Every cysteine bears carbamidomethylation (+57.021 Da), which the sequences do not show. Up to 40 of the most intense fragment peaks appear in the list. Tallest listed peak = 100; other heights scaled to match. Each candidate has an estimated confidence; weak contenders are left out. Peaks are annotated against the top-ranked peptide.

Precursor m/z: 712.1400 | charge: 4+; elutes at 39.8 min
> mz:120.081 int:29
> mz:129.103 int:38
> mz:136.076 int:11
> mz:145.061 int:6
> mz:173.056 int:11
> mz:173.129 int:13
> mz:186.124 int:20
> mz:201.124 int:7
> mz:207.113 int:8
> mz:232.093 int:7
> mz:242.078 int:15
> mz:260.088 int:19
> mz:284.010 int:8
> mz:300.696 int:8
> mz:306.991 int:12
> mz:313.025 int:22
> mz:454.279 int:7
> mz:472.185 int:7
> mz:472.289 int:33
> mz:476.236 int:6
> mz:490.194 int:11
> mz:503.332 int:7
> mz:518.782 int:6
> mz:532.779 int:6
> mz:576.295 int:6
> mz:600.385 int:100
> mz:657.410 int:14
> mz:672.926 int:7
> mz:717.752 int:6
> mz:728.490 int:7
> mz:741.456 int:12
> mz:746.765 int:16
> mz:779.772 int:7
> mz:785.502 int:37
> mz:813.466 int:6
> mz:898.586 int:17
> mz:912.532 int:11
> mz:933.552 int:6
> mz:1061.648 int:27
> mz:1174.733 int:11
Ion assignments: {"600.385": "y5", "129.103": "y1-H2O", "785.502": "y7", "120.081": "imm. F", "1061.648": "y9", "186.124": "GK internal", "260.088": "b3", "898.586": "y8", "746.765": "y20+++", "242.078": "b3-H2O", "173.129": "TV-CO internal", "741.456": "y13++", "173.056": "b2", "1174.733": "y10", "490.194": "b5-H2O", "136.076": "imm. Y", "912.532": "y16++", "300.696": "y5++", "672.926": "y12++", "503.332": "y4", "454.279": "PSLR internal", "201.124": "TV internal", "232.093": "a3", "813.466": "y22+++", "145.061": "a2", "717.752": "y19+++"}
Peptide call: DGSFTVSAQKNVEHGIIYIGKPSLRK selected as M+1 [very likely, 90%]
PTMs: none; Explained intensity: 76%; Protein's organism: Homo sapiens; Measured neutral mass: 2844.531 Da (M+1 peak); Order not fixed by the main ion series: D1-G2, T5-V6, A8-K10, N11-E13, G15-I16, G20-K21, S23-K26

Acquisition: The biological source of the sample is Homo sapiens. The digestion used trypsin. The fragments were produced by HCD.